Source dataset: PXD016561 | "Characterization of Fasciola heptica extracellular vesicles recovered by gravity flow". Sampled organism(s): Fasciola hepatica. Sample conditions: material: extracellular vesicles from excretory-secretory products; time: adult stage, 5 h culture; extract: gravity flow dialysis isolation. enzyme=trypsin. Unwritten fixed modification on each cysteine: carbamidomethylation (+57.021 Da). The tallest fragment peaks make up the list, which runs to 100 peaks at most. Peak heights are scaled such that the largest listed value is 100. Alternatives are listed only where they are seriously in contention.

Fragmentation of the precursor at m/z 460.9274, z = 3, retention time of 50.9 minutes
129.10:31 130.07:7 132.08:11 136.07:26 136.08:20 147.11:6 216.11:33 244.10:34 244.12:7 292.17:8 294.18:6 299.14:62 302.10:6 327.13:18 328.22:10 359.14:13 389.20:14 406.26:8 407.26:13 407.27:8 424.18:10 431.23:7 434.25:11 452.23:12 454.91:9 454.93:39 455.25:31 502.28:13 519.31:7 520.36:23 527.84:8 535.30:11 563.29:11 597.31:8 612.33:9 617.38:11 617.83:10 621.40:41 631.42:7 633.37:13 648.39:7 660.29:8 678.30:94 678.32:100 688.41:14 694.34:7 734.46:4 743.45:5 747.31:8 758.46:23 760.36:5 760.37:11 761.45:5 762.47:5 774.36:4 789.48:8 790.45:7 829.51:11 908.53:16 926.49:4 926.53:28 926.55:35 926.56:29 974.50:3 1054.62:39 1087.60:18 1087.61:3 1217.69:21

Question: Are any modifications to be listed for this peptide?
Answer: Negative.

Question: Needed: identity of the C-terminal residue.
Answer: Lysine, K.

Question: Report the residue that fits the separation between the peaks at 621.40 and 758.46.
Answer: Taking the difference yields 137.06, in agreement with histidine (H), residue mass 137.06.

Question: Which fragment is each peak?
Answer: a2 at 299.14; y5 at 621.40; p-H2O^3 at 454.93; y9 at 1054.62; y8 at 926.55; y1-H2O at 129.10; p-NH3^3 at 455.25; y4 at 520.36; y6 at 758.46; y10 at 1217.69; b2 at 327.13; b9 at 1087.60; y8-H2O at 908.53; internal PAHTIL at 633.37; b9-H2O^2 at 535.30; internal KPAH at 434.25; b6 at 760.37; b10^2 at 617.83; y3 at 407.27; y9-NH3^2 at 519.31; y1 at 147.11; y2 at 294.18; b8 at 974.50

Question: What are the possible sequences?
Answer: YYKPAHTILFK
Estimated probability: 99%

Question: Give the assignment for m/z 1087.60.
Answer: At m/z 1087.60: b9, corresponding to the first 9 residues (YYKPAHTIL), charge 1+.

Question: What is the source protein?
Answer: Glutathione S-transferase omega class 2 (A0A410SPA4), residues 126 to 136 (other genes whose proteins hold it: 1).